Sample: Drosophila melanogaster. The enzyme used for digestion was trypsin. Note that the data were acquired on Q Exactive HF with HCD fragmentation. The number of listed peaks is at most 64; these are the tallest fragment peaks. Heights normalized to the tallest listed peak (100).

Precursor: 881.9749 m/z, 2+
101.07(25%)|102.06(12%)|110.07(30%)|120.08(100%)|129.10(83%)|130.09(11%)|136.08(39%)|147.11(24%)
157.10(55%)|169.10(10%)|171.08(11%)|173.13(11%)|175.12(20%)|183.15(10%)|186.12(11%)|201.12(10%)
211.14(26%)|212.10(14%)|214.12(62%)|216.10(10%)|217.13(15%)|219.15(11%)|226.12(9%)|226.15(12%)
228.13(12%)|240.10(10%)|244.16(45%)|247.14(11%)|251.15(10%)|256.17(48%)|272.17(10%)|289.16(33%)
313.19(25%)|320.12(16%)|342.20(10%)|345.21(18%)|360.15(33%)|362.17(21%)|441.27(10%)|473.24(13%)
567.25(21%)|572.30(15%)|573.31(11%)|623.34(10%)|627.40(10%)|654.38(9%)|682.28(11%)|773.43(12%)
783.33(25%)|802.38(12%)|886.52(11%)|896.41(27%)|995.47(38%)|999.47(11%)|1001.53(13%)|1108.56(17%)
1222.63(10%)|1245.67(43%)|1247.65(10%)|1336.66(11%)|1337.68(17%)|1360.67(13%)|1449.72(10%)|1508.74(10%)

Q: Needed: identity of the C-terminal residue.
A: Lysine (K)

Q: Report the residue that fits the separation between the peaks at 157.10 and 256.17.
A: A difference of 99.07 is observed; it matches valine (V), residue mass 99.07.

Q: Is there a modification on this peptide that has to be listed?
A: No modifications to list.

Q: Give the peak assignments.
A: 147.11 -> y1 | 244.16 -> y2 | 345.21 -> y3 | 773.43 -> y7 | 886.52 -> y8 | 1245.67 -> y11 | 623.34 -> y11^2 | 157.10 -> b2 | 256.17 -> b3 | 130.09 -> y1-NH3 | 226.15 -> y2-H2O | 129.10 -> a2 | 342.20 -> internal LEV | 360.15 -> internal FDP | 362.17 -> internal VFD | 473.24 -> internal PFDL | 102.06 -> E immonium | 120.08 -> F immonium

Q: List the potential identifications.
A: GVVFDPFDLSLEVTPK, probability 90%